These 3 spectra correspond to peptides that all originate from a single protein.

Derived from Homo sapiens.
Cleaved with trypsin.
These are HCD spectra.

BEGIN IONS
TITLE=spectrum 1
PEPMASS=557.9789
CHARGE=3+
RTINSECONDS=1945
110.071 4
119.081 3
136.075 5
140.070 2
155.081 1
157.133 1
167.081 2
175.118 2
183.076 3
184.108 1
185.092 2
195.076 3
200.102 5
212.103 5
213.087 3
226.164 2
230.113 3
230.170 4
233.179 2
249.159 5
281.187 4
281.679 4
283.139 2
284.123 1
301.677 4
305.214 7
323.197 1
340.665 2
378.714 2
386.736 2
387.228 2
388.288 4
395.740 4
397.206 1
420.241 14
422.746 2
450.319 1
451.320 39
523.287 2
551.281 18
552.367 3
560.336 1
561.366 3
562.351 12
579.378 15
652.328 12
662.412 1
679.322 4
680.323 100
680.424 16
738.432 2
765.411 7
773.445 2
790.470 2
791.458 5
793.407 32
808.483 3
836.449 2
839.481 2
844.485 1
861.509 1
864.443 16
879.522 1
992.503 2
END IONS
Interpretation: [TMTpro]-DMEIAQTQK[TMTpro]
Match confidence: near certain
Matched peaks: {"y1": 451.320, "y1^2": 226.164, "y2": 579.378, "y3": 680.424, "y4": 808.483, "y5": 879.522, "b1": 420.241, "b2": 551.281, "b3": 680.323, "b4": 793.407, "b5": 864.443, "b6": 992.503, "y2-H2O": 561.366, "y2-NH3": 562.351, "y2-NH3^2": 281.679, "y3-H2O": 662.412, "y4-H2O": 790.470, "y4-NH3": 791.458, "y4-H2O^2": 395.740, "y5-H2O": 861.509, "a2": 523.287, "a3": 652.328, "a4": 765.411, "a5": 836.449, "internal-AQ": 200.102, "internal-QT-H2O": 212.103, "internal-QT": 230.113, "cleaved tag": 305.214}

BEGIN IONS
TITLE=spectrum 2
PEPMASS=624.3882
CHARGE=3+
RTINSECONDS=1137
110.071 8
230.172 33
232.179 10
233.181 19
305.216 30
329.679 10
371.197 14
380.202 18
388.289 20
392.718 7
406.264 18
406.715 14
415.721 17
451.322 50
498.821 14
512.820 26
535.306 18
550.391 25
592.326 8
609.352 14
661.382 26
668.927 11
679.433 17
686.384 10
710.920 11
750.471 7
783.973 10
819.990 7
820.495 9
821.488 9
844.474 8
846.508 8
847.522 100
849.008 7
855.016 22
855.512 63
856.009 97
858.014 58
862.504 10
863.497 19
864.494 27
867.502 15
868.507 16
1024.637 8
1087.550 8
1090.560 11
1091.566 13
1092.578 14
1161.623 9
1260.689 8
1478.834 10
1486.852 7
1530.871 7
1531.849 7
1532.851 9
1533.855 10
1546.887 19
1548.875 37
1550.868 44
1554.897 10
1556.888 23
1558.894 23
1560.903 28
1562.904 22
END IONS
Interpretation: [TMTpro]-TEGK[TMTpro]PAEVK[TMTpro]
Match confidence: near certain
Matched peaks: {"y1": 451.322, "y2": 550.391, "y3": 679.433, "y4": 750.471, "y5": 847.522, "y7^2": 668.927, "b1": 406.264, "b2": 535.306, "b3": 592.326, "b4": 1024.637, "b4^2": 512.820, "b7^2": 661.382, "b8^2": 710.920, "cleaved tag": 305.216}

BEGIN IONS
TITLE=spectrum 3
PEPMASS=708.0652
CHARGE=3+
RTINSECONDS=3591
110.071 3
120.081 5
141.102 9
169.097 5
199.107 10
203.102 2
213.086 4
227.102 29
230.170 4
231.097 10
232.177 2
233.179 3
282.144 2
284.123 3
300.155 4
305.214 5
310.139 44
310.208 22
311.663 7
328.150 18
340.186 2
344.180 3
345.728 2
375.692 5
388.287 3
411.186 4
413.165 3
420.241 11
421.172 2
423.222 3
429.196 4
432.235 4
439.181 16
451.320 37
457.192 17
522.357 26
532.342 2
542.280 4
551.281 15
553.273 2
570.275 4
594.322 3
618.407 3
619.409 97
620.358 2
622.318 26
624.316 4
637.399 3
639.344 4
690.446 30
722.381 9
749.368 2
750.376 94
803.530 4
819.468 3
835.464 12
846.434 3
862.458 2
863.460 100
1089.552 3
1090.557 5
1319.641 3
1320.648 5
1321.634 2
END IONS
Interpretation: [TMTpro]-DMAQLPETEIAPAK[TMTpro]
Match confidence: near certain
Matched peaks: {"y1": 451.320, "y2": 522.357, "y3": 619.409, "y3^2": 310.208, "y4": 690.446, "y4^2": 345.728, "y5": 803.530, "b1": 420.241, "b2": 551.281, "b3": 622.318, "b4": 750.376, "b5": 863.460, "b7": 1089.552, "b9": 1319.641, "b5-NH3": 846.434, "a3": 594.322, "a4": 722.381, "a5": 835.464, "internal-AP-CO": 141.102, "internal-AP": 169.097, "internal-PE-CO": 199.107, "internal-ET-CO": 203.102, "internal-ET-H2O": 213.086, "internal-PE": 227.102, "internal-ET": 231.097, "internal-PET-H2O": 310.139, "internal-PET": 328.150, "internal-LPE": 340.186, "internal-TEI": 344.180, "internal-PETE": 457.192, "internal-PETEI": 570.275, "cleaved tag": 305.214}

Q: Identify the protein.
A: Microtubule-associated protein 4 (MAP4, P27816).

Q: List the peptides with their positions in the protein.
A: DMAQLPETEIAPAK (477-490), DMEIAQTQK (591-599), TEGKPAEVK (839-847).

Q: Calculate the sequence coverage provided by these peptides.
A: Sequence coverage is 3% (32 of 1152 residues).